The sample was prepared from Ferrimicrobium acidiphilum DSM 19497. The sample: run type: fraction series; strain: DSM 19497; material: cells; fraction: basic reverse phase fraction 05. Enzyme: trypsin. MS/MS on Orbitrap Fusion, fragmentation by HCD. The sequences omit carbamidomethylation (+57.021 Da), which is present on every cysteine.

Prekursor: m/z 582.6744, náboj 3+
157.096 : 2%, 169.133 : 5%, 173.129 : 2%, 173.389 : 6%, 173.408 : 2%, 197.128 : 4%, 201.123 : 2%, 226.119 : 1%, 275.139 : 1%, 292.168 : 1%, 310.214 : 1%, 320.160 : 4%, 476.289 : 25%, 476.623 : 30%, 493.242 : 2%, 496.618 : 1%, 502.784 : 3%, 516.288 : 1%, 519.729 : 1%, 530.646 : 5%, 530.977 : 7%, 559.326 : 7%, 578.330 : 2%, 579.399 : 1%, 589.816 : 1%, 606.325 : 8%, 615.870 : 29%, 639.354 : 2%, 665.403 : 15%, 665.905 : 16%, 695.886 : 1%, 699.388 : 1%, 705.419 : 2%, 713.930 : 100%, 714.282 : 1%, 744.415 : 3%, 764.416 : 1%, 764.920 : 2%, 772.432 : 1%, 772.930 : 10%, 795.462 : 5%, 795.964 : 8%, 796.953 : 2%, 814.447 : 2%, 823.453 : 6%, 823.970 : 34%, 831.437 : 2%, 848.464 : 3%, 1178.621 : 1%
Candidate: VGYPVLIRPSYVLGGR (high)
Mods: none | Chemical formula: C82H132N22O20 | Monoisotopic mass: 1744.9988 Da | Precursor mass error: +1.5 ppm | Explained intensity: 83% | Backbone bonds with an ion: 8 of 15 | Source protein: Carbamoyl phosphate synthase large chain (carB, A0A0D8FSU5) | Protein's organism: Ferrimicrobium acidiphilum | Order not shown by the fragments: P9-R16
Marked peaks:
  157.096 b2
  169.133 internal-PV-CO
  197.128 internal-PV
  292.168 a3
  310.214 internal-PVL
  320.160 b3
  476.289 y13+++
  476.623 y13+++ iso1
  502.784 y9++
  530.646 y14+++
  530.977 y14+++ iso1
  559.326 y10++
  579.399 internal-PVLIR
  615.870 y11++
  665.403 y12++
  665.905 y12++ iso1
  705.419 y13-NH3++
  713.930 y13++
  795.462 y14++
  795.964 y14++ iso1
  823.970 y15++
  831.437 y8-NH3
  848.464 y8